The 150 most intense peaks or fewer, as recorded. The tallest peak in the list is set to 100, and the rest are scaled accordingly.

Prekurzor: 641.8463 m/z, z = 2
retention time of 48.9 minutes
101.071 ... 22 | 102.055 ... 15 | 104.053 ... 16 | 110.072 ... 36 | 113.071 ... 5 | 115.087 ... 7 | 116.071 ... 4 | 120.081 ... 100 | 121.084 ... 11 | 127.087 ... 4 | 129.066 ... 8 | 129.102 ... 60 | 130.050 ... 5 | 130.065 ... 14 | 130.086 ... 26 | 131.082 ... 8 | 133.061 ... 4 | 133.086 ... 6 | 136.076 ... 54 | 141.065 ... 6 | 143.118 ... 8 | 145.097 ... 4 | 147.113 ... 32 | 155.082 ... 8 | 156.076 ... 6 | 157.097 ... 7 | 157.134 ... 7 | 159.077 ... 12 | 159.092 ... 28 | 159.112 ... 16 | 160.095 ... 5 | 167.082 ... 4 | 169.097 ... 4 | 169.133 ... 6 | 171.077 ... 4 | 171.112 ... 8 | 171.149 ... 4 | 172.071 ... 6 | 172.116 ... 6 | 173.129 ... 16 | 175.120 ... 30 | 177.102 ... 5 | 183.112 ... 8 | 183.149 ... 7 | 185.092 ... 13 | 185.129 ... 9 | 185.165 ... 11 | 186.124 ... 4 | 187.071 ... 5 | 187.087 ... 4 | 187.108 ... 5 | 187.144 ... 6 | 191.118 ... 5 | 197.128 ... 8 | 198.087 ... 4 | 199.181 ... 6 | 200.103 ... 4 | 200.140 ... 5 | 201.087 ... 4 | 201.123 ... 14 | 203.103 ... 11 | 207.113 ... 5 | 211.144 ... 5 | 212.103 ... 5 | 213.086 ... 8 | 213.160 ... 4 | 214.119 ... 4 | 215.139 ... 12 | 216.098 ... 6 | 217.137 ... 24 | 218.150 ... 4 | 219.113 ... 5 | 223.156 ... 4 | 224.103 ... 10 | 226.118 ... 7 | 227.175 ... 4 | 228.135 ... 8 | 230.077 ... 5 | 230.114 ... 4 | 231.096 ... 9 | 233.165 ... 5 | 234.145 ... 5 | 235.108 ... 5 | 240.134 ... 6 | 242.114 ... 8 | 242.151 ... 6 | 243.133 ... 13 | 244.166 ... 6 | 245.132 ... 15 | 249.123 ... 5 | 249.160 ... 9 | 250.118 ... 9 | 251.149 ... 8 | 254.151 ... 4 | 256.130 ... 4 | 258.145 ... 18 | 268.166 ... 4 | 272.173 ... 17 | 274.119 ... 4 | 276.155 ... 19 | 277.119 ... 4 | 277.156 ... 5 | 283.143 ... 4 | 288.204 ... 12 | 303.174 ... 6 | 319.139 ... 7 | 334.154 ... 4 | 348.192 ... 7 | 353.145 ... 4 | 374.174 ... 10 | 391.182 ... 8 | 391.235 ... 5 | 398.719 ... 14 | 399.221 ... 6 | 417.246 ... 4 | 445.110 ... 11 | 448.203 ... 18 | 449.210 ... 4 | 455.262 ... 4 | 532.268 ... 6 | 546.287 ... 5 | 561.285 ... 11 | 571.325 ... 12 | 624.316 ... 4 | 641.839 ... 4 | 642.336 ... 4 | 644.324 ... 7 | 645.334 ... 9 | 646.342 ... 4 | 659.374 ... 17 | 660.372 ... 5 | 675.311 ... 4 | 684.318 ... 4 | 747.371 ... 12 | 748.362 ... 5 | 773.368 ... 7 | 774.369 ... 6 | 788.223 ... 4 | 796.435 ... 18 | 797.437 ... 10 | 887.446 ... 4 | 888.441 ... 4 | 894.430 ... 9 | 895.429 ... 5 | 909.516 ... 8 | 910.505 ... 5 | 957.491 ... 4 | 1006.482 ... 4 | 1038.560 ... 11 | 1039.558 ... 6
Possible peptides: {"MLEIHIEELR": "99%"}
Theoretical neutral mass: 1281.6751 Da | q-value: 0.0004
Annotation: imm E = 102.055, imm M = 104.053, imm H = 110.072, y1 = 175.120, a2 = 217.137, b2 = 245.132, y2 = 288.204, b3 = 374.174, y6^2 = 398.719, y6^2+i = 399.221, y3 = 417.246, y7^2 = 455.262, y4 = 546.287, b5 = 624.316, y5 = 659.374, y5+i = 660.372, y6 = 796.435, y6+i = 797.437, y7 = 909.516, y8 = 1038.560, y8+i = 1039.558

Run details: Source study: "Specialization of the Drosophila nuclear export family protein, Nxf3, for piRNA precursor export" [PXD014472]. The sample was prepared from Drosophila melanogaster. Sample conditions: strain: w1118; material: ovary; genotype: wild type (control); time: 3-5 days old; treatment: Nxf3 immunoprecipitation; extract: anti-Nxf3 immunoprecipitate, on-bead trypsin digest. Proteolytic enzyme: trypsin. Note that the data were acquired on Q Exactive HF with HCD fragmentation.